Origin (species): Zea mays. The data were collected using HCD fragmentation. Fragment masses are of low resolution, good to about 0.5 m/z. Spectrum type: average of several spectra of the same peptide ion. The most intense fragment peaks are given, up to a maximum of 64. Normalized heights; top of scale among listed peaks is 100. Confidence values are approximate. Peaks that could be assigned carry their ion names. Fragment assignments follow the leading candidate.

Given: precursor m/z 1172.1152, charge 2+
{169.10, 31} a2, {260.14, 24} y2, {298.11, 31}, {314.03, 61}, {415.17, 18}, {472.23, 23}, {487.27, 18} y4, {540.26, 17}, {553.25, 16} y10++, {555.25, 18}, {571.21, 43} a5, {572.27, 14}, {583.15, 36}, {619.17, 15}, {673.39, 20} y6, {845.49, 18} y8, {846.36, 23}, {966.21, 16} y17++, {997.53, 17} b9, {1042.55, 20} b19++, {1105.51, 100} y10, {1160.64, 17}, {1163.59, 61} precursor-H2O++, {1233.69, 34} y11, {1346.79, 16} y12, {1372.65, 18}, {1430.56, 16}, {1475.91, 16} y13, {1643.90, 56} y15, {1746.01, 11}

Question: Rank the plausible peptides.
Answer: VPDTWTPAEIKPYTAGENLLK
ID confidence: 99%
Other possibilities: none in contention

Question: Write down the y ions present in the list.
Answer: y2, y4, y6, y8, y10, y11, y12, y13, y15 and y17.